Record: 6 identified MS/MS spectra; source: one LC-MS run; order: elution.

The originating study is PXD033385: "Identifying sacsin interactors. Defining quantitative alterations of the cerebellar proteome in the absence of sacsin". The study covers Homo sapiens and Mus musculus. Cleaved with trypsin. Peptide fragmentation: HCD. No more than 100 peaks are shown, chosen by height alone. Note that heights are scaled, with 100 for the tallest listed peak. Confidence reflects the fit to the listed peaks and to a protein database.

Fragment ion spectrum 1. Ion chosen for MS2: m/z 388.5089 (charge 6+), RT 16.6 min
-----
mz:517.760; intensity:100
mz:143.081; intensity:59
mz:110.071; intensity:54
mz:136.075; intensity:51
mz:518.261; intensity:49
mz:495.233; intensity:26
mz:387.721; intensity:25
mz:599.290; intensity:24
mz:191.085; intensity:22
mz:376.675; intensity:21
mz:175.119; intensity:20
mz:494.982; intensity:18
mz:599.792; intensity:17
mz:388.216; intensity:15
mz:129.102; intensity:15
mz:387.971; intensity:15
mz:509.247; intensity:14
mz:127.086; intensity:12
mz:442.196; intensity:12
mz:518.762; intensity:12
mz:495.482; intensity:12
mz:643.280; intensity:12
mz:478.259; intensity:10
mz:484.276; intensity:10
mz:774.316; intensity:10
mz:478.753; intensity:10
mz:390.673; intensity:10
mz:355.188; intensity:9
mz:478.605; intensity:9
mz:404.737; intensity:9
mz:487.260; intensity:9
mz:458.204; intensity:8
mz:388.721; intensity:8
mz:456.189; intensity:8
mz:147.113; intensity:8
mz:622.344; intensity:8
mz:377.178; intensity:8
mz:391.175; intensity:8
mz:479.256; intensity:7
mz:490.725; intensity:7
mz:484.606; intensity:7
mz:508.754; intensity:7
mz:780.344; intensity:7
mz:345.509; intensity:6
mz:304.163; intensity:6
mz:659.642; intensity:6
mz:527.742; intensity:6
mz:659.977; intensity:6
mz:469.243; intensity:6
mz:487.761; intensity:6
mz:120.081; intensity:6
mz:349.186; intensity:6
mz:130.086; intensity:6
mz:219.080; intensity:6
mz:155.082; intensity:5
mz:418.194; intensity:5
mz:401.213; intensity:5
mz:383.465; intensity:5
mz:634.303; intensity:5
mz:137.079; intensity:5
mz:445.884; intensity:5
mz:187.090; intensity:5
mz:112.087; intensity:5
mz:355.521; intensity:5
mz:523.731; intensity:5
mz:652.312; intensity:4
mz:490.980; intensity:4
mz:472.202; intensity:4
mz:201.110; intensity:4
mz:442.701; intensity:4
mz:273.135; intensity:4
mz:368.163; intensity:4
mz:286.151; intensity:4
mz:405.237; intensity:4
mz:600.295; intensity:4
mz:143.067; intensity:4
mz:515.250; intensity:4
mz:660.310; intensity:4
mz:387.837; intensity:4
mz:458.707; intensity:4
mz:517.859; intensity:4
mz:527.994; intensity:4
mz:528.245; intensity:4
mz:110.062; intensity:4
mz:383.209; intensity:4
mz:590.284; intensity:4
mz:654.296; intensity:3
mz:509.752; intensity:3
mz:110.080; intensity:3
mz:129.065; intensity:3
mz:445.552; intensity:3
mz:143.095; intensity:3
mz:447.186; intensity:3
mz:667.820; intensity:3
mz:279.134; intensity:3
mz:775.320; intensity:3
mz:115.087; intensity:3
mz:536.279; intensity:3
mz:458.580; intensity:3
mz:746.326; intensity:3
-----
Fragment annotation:
  110.071 immonium H
  112.087 immonium R-NH3
  127.086 internal GP-CO
  136.075 immonium Y
  137.079 immonium Y iso1
  155.082 internal GP
  175.119 y1
  191.085 a2
  201.110 y3^2
  219.080 b2
  286.151 y2-H2O
  304.163 y2
  345.509 y9^3
  383.209 y3-H2O
  401.213 y3
  445.552 y11^3
  445.884 y11^3 iso1
  508.754 y9-H2O^2
  509.247 y9-NH3^2
  509.752 y9-NH3^2 iso1
  515.250 y5
  517.760 y9^2
  518.261 y9^2 iso1
  518.762 y9^2 iso2
  590.284 y10-H2O^2
  599.290 y10^2
  599.792 y10^2 iso1
  600.295 y10^2 iso2
  634.303 y6-H2O
  652.312 y6
  659.642 y17^3
  659.977 y17^3 iso1
  660.310 y17^3 iso2
  667.820 y11^2
Match: SMMGDREGQHYPERHGGPER - 0.99
Elemental formula: C94H144N34O32S2
Mass error: -1.3 ppm
Source protein: Scaffold attachment factor B1 (Safb, D3YXK2)
Order not fixed by the main ion series: S1-M2, G4-Q9, P12-R14

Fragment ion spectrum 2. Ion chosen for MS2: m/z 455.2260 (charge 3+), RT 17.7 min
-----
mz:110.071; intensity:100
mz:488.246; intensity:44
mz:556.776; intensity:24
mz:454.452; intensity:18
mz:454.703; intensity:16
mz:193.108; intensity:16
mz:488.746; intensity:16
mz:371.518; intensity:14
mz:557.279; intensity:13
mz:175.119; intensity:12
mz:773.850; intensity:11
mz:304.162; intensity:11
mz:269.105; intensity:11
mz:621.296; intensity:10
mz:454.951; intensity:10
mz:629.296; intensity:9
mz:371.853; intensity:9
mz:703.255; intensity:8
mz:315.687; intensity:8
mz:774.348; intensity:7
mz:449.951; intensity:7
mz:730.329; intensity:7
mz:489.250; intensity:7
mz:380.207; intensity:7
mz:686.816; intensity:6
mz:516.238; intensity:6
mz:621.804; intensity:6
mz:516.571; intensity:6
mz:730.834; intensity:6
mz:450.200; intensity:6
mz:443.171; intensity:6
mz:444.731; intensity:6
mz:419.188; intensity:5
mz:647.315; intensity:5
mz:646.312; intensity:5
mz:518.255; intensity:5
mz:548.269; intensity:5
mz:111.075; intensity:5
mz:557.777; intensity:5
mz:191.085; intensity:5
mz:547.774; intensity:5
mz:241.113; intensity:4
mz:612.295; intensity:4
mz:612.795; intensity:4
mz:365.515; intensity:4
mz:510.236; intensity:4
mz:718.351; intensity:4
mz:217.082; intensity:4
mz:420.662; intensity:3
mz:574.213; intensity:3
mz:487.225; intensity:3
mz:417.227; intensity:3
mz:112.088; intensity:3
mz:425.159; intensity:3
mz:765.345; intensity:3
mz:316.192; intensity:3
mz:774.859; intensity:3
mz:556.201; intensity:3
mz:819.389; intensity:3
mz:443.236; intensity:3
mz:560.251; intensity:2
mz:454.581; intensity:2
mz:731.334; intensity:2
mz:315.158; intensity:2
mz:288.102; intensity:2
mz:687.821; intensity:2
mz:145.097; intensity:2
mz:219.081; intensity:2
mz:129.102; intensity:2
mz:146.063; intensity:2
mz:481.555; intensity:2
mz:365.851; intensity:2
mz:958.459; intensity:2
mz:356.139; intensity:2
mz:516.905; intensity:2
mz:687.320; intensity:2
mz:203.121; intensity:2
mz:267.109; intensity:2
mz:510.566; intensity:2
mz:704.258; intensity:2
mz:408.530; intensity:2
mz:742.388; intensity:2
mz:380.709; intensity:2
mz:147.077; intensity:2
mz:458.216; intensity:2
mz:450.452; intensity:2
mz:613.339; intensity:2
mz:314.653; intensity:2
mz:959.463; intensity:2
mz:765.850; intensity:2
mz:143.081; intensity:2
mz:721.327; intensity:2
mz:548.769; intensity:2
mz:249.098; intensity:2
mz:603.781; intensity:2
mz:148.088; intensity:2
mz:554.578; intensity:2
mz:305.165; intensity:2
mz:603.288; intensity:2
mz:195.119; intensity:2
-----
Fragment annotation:
  112.088 immonium R-NH3
  175.119 y1
  304.162 y2
  305.165 y2 iso1
  314.653 y5-H2O^2
  315.158 b5-H2O^2
  417.227 b3
  419.188 y3
  518.255 y4
  629.296 b5-H2O
  646.312 y5
  647.315 b5
  718.351 b6
Match: RM(ox)IETAQVDER - 0.90
Elemental formula: C54H94N18O21S
Mass error: +0.0 ppm
Order not fixed by the main ion series: R1-I3, E4-T5
Probably co-isolated: HMSSMEHSEEGLRER, 4+, precursor 454.45. Ions: b2 269.105, b3 356.139, b4 443.171, b5 574.213, b6 703.255

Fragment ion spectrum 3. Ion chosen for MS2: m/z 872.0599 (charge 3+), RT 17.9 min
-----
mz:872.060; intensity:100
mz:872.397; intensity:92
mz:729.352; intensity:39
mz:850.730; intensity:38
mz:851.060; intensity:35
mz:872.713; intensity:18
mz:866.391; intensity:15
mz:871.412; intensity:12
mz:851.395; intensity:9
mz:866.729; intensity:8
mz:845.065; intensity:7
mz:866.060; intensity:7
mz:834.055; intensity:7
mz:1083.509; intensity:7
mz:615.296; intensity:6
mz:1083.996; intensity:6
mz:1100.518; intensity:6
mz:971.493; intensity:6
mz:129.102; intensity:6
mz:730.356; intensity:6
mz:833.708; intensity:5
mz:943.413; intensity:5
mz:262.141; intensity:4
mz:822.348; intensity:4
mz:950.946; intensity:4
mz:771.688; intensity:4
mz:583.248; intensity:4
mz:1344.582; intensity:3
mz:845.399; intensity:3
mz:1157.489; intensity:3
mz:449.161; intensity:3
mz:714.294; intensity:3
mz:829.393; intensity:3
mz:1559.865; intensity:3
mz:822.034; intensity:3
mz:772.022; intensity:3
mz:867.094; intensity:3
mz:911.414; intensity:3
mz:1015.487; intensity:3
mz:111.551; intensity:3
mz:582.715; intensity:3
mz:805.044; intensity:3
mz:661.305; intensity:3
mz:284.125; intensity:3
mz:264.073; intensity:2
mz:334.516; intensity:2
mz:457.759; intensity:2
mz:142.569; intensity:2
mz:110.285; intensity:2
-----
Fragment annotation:
  129.102 y1-H2O
  262.141 y2
  284.125 b3-H2O
  583.248 internal PGGQQD
  615.296 y11^2
  714.294 b6
  729.352 y7
  730.356 y7 iso1
  771.688 y20^3
  772.022 y20^3 iso1
  822.348 b14^2
  829.393 y15^2
  850.730 precursor-CH4SO^3
  851.060 precursor-CH4SO^3 iso1
  851.395 precursor-CH4SO^3 iso2
  866.060 precursor-H2O^3
  866.391 precursor-NH3^3
  866.729 precursor-NH3^3 iso1
  872.060 precursor^3
  872.397 precursor^3 iso1
  943.413 b16^2
  950.946 y17^2
  971.493 y9
  1083.509 y19^2
  1100.518 y10
  1157.489 b10
  1344.582 y12
Match: DSVM(ox)HQKDEALDEENKPGGQQDK - 0.90
Elemental formula: C105H168N32O44S
Mass error: -1.3 ppm
Source protein: Microtubule-associated protein 1A (Map1a, Q9QYR6)
Order not fixed by the main ion series: D1-V3, H5-Q6, K7-D8, E9-A10, N15-K16, P17-Q21, D22-K23

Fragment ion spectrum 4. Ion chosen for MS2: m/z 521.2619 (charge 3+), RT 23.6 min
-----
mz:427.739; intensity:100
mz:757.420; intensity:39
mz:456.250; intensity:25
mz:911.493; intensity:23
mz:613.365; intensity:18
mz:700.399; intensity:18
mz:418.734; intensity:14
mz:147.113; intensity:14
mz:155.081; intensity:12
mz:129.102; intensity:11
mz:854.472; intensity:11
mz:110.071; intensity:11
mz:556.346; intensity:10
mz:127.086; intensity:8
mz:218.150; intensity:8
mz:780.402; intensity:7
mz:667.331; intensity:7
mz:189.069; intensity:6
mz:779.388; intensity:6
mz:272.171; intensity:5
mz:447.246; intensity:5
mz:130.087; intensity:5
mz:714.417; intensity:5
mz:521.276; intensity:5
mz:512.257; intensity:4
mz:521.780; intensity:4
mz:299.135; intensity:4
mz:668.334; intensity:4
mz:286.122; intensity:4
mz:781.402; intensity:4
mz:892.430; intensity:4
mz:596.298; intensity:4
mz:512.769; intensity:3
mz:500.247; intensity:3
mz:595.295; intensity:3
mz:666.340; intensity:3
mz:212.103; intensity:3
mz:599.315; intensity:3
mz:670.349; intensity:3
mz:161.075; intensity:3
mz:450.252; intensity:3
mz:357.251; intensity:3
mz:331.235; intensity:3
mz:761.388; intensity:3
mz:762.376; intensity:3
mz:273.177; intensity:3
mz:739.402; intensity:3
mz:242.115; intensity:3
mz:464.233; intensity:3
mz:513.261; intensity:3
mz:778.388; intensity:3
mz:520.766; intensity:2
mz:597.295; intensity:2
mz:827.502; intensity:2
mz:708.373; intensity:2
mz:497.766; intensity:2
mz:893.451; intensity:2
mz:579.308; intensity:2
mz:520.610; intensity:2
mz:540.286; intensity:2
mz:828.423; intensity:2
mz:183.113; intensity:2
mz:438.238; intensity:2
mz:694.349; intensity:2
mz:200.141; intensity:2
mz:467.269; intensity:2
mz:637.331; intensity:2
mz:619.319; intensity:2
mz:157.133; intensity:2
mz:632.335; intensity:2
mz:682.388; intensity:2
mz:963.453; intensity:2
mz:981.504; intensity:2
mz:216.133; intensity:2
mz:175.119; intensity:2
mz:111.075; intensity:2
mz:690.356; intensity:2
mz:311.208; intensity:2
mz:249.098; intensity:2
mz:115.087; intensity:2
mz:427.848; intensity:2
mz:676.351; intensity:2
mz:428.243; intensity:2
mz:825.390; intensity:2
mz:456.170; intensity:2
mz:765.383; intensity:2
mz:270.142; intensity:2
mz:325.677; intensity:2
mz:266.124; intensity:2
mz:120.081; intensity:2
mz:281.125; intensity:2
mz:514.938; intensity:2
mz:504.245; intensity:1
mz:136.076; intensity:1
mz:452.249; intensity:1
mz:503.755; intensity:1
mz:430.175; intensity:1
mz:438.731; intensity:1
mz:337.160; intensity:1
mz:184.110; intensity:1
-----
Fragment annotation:
  120.081 b2-H2O^2
  129.102 y1-H2O
  130.087 y1-NH3
  147.113 y1
  242.115 b5-NH3^2
  357.251 y3
  500.247 b5
  599.315 b6
  632.335 y5
  670.349 b7
  761.388 y6
  828.423 y7-CH4SO
  892.430 y7
  963.453 y8
Match: KQDGAVAMEM(ox)QPLK - 0.90
Elemental formula: C65H112N18O22S2
Mass error: -0.1 ppm
Order not fixed by the main ion series: K1-A5, M10-Q11, P12-L13
Probably co-isolated: MGPGSGPGALAK, 2+, precursor 521.77. Ions: b2 189.069, y2 218.150, b3 286.122, y3 331.235, b5 430.175, y6 556.346, y7 613.365, y8 700.399, y9 757.420, b10 825.390, y10 854.472, y11 911.493

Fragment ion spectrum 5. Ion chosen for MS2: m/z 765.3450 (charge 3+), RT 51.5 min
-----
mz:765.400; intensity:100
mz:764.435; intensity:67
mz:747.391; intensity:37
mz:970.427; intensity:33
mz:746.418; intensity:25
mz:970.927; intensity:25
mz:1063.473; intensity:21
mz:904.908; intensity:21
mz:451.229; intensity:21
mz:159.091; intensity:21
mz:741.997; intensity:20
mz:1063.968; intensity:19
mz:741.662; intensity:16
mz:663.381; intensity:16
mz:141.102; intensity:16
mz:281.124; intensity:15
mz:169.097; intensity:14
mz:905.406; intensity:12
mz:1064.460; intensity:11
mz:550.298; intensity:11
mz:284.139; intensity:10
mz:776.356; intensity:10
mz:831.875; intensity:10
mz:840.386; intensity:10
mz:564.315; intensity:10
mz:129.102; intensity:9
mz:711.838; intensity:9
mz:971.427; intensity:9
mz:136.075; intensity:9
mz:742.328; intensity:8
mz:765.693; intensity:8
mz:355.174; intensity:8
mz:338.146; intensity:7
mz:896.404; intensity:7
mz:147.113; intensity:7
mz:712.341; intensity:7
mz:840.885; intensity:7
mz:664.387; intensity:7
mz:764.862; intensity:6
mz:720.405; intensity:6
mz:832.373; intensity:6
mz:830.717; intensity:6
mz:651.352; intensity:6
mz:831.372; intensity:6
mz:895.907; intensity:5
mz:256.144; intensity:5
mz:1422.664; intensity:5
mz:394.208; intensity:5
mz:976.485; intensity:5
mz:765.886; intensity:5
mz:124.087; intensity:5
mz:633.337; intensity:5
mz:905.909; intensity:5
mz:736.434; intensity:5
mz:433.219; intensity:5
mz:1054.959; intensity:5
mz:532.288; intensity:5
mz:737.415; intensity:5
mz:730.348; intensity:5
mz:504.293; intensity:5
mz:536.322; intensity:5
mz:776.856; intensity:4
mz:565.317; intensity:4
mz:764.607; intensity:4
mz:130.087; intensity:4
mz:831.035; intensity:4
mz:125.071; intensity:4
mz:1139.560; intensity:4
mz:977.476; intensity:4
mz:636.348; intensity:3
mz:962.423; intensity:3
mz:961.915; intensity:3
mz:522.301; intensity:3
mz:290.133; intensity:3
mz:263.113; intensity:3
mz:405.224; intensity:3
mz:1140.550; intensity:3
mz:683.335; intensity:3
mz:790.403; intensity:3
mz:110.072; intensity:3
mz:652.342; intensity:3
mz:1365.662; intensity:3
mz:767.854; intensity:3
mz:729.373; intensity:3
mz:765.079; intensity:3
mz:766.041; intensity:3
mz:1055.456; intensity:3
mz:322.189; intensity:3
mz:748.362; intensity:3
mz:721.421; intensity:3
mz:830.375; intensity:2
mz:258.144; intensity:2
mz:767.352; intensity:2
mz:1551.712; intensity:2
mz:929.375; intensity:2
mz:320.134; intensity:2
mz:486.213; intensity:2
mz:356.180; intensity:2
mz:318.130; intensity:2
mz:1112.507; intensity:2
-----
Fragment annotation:
  129.102 y1-H2O
  130.087 y1-NH3
  136.075 immonium Y
  141.102 a2
  147.113 y1
  159.091 immonium W
  169.097 b2
  256.144 internal PW-CO
  258.144 y2-NH3
  284.139 internal PW
  355.174 b3
  356.180 b3 iso1
  486.213 b4
  683.335 y10^2
  711.838 y11^2
  712.341 y11^2 iso1
  741.662 y17^3
  741.997 y17^3 iso1
  742.328 y17^3 iso2
  767.352 y12-H2O^2
  767.854 y12-NH3^2
  776.356 y12^2
  776.856 y12^2 iso1
  790.403 y6
  831.875 y13-NH3^2
  832.373 y13-NH3^2 iso1
  840.386 y13^2
  840.885 y13^2 iso1
  895.907 y14-H2O^2
  896.404 y14-NH3^2
  904.908 y14^2
  905.406 y14^2 iso1
  905.909 y14^2 iso2
  929.375 b8
  961.915 y15-NH3^2
  962.423 y15-NH3^2 iso1
  970.427 y15^2
  970.927 y15^2 iso1
  971.427 y15^2 iso2
  976.485 y7
  1054.959 y16-NH3^2
  1055.456 y16-NH3^2 iso1
  1063.473 y16^2
  1063.968 y16^2 iso1
  1139.560 y8
  1365.662 y10
  1422.664 y11
  1551.712 y12
Match: APWMEQEGPEYWERETQK - 0.99
Elemental formula: C102H144N26O33S
Mass error: +1.0 ppm
Order not fixed by the main ion series: P9-E10, E13-Q17

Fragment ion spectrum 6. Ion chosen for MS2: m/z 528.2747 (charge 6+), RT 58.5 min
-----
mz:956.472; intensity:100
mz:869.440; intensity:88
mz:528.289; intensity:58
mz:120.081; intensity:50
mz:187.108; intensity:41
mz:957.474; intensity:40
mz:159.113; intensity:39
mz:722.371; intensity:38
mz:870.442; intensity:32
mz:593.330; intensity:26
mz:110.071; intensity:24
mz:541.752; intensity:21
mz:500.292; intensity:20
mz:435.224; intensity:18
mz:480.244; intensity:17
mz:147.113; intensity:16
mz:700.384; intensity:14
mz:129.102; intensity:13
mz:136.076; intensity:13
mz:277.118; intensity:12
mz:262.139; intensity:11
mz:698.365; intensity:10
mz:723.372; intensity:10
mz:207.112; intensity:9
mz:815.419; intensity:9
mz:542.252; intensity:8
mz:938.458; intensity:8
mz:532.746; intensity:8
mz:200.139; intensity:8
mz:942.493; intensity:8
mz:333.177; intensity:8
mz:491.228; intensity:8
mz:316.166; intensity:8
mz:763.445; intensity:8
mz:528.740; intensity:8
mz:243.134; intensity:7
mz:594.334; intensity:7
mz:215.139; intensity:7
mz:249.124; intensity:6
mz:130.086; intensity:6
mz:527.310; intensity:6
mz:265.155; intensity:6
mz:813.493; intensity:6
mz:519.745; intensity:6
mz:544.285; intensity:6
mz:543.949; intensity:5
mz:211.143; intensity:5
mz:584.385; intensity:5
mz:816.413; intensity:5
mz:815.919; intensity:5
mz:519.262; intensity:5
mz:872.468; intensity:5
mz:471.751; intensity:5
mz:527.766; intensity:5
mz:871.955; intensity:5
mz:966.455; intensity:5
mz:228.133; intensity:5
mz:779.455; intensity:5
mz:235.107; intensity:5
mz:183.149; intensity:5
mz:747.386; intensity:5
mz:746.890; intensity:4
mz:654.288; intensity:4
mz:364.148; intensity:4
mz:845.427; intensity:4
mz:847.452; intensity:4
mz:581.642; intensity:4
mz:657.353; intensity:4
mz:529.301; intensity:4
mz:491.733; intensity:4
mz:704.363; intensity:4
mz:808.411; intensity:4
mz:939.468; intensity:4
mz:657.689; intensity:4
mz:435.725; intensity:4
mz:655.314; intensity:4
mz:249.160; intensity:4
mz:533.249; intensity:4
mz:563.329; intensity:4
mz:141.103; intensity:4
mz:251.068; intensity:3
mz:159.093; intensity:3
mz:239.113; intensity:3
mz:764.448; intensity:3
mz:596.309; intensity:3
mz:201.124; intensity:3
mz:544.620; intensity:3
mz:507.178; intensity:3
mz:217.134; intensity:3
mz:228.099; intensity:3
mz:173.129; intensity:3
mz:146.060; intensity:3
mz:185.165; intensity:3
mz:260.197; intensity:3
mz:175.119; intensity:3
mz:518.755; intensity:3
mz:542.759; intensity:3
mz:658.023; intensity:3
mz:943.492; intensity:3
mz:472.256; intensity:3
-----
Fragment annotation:
  110.071 immonium H
  120.081 immonium F
  129.102 y1-H2O
  130.086 y1-NH3
  136.076 immonium Y
  147.113 y1
  239.113 b2
  260.197 y2
  491.228 b9^2
  491.733 b9^2 iso1
  532.746 b10-H2O^2
  533.249 b10-H2O^2 iso1
  541.752 b10^2
  542.252 b10^2 iso1
  543.949 y12^3
  544.285 y12^3 iso1
  544.620 y12^3 iso2
  581.642 y13^3
  655.314 b12^2
  657.353 y15^3
  657.689 y15^3 iso1
  658.023 y15^3 iso2
  746.890 y11^2
  747.386 y11^2 iso1
  815.419 y12^2
  815.919 y12^2 iso1
  871.955 y13^2
Match: HTNATARDNTINLIHTFRDYLHYHIK - 0.90
Elemental formula: C141H214N44O40
Mass error: -0.6 ppm
Source protein: Actin-related protein 2/3 complex subunit 2 (Arpc2, Q9CVB6)
Order not fixed by the main ion series: H1-T2, N3-N9, T16-H24
Probably co-isolated: VSFELFADK, 2+, precursor 528.27. Ions: b2 187.108, y2 262.139, y3 333.177, y4 480.244, y5 593.330, y6 722.371, b6 723.372, y7 869.440, y8 956.472